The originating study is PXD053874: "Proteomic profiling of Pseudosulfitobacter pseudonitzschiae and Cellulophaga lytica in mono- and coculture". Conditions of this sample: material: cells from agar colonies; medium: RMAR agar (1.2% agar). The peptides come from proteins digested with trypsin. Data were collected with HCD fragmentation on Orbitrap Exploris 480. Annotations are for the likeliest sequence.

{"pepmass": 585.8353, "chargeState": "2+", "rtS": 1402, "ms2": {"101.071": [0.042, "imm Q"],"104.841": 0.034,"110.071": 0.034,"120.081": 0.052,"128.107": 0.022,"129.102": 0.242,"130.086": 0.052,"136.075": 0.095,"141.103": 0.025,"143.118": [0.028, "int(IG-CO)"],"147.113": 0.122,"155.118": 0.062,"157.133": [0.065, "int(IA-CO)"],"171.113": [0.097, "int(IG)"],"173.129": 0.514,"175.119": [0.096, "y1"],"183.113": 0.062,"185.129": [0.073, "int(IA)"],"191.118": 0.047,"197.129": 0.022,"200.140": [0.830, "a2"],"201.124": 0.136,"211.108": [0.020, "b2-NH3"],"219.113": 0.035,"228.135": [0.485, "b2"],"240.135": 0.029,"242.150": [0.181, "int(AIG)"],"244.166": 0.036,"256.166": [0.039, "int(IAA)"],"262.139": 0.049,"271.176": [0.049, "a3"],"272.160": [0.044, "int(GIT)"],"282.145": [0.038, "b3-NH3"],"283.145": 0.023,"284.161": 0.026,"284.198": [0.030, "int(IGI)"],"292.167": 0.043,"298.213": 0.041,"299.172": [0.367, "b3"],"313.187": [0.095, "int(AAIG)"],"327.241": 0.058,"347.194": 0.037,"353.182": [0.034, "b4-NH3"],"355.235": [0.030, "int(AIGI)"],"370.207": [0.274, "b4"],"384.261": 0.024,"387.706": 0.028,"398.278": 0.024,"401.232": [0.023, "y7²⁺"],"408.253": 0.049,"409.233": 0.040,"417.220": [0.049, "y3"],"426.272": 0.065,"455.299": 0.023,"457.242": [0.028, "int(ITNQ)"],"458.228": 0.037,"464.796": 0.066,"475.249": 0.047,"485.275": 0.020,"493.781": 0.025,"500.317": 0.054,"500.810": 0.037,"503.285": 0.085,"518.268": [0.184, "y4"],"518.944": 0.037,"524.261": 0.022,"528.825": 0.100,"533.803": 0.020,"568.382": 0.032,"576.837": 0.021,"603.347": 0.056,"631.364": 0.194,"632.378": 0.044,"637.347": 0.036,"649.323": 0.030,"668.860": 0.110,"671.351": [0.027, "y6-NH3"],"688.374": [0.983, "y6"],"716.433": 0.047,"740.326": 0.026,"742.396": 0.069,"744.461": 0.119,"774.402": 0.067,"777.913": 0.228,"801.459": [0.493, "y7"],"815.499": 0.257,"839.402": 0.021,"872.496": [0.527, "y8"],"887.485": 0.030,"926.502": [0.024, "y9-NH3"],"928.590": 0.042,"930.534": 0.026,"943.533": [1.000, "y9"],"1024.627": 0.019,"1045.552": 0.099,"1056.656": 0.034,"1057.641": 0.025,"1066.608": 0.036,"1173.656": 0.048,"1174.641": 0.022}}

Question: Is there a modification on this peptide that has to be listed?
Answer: No modifications to list.

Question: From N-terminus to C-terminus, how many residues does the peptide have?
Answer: Peptide length = 11 residues.

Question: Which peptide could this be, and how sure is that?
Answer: NIAAIGITNQR
Confidence: 0.99

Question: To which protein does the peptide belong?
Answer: Glycerol kinase (glpK, F0RCE6, Cellulophaga lytica), residues 72 to 82.

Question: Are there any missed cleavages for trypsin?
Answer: No, none.

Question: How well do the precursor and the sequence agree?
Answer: Referenced to the computed m/z of 585.8331, the error is +3.7 ppm.

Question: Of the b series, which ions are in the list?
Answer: b2, b3 and b4.